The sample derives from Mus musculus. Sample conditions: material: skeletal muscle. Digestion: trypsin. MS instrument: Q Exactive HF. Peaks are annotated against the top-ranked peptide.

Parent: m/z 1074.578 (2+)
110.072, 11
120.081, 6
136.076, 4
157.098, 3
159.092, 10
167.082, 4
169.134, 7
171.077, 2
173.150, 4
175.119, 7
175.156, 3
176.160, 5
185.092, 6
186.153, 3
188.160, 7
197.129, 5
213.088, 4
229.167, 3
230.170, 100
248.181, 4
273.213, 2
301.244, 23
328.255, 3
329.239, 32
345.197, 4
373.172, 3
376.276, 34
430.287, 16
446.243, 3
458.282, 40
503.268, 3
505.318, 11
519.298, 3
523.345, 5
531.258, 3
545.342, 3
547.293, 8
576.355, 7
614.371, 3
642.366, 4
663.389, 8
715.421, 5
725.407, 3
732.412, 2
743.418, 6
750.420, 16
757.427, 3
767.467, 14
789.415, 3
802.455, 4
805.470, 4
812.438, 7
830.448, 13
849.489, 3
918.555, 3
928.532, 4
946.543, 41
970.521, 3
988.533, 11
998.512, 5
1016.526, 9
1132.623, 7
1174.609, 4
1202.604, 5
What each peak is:
PS-28 internal	157.098
W immonium	159.092
PS-18 internal	167.082
PV-28 internal	169.134
PS internal	185.092
PV internal	197.129
whole tag	230.170
a1	301.244
b1	329.239
PSTS internal	373.172
y1	376.276
a2	430.287
b2	458.282
y2	505.318
y3	576.355
a4	614.371
b4	642.366
y4	663.389
a5	715.421
b5-18	725.407
y5-18	732.412
b5	743.418
y5	750.420
a6	802.455
b6-18	812.438
b6	830.448
y6	849.489
y7-18	928.532
y7	946.543
a7	988.533
b7-18	998.512
b7	1016.526
y8	1132.623
a8	1174.609
b8	1202.604
Candidate: (+229.16)-VEPSTSWWPVSSAEK(+229.16), almost certain
Modifications: a TMT 6/10/11-plex tag on the N-terminus and a TMT 6/10/11-plex tag on K15
Molecular formula: C93[13C]8H152N20[15N]2O29
Calculated monoisotopic mass: 2147.1305 Da
Cleavages seen: 13 of 14
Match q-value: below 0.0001
Taxon: Mus musculus
Measured neutral mass: 2147.141 Da
Order not shown by the fragments: P3-S4